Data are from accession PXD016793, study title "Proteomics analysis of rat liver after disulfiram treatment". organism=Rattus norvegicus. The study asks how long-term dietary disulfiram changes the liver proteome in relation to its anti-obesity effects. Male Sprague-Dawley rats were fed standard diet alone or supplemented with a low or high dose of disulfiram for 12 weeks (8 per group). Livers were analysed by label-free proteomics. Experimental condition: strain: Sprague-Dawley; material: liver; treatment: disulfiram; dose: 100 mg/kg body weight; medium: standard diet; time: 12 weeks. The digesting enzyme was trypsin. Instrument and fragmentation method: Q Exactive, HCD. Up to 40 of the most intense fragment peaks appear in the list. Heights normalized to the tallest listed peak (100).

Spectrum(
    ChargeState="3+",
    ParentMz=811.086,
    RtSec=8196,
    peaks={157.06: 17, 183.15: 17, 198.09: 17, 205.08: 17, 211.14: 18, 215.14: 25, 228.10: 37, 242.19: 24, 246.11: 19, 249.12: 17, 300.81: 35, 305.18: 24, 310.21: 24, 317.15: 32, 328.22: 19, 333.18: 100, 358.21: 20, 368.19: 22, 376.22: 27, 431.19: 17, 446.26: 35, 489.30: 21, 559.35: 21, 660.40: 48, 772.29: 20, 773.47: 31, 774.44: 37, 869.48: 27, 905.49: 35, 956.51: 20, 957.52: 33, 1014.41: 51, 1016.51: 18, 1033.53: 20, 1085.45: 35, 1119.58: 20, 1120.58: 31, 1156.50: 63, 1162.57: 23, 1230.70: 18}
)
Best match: SSAAMTTYAGIFTDQLLTLLKGE
P(correct): 0.90
Could also be: -
PTMs: none; Backbone bonds with an ion: 10 of 22; Protein: Apolipoprotein C-II (Apoc2, G3V8D4); Position in protein: 75-97; Species: Rattus norvegicus; Neutral mass: 2430.236 Da; Order taken from the database: S1-A3, M5-A9, G10-F12, T13-L16, G22-E23
Fragment matches:
157.06 → b2-H2O
205.08 → y2
228.10 → b3-H2O
246.11 → b3
310.21 → internal LLT-H2O
317.15 → b4
328.22 → internal LLT
333.18 → y3
446.26 → y4
559.35 → y5
660.40 → y6
773.47 → y7
774.44 → y14^2+
1120.58 → y21-NH3^2+
1230.70 → y11